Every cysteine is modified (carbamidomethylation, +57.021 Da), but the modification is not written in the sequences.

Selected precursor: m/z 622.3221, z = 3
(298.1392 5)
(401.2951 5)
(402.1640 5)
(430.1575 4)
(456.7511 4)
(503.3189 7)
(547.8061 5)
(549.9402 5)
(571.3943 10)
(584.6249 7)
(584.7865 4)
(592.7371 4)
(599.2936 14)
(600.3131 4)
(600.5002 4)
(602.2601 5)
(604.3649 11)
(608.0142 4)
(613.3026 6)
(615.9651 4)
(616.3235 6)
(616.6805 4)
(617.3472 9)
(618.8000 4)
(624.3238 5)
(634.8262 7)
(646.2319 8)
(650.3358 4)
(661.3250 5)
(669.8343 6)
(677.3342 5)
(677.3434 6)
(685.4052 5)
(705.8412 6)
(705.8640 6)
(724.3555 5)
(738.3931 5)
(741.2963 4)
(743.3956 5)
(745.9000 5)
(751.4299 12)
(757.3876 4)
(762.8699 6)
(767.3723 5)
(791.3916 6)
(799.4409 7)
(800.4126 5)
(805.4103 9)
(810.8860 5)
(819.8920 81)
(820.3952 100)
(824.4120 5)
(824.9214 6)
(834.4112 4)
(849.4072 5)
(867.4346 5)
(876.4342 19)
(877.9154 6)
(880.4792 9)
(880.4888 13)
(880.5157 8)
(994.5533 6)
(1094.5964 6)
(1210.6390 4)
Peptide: LLGGGEEDTIEFTIDKK, probability 70%; else LIGGGEEDTIEFTIDKK, probability 30%
The I/L forms fit the peaks equally well.
Neutral mass: 1863.944 Da
Fragment assignments (top candidate): y4 = 503.3189; y5 = 604.3649; y6 = 751.4299; y7 = 880.4792; y9 = 1094.5964; y9++ = 547.8061; y11++ = 669.8343; y13++ = 762.8699; y14++ = 791.3916; y15++ = 819.8920; y16++ = 876.4342; y16+++ = 584.6249; y11-NH3++ = 661.3250; y15-H2O++ = 810.8860; y16-H2O++ = 867.4346; p-H2O+++ = 616.3235; y15++ M+1 = 820.3952

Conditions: The sample was prepared from Flavobacterium sp. F52. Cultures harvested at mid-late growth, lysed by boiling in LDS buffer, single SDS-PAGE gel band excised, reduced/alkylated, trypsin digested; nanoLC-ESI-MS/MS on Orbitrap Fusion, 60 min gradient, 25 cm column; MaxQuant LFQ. The sample: strain: DSM2064 (UW101); material: whole cells; medium: minimal A medium with glucose. enzyme=trypsin. Source instrument: Orbitrap Fusion.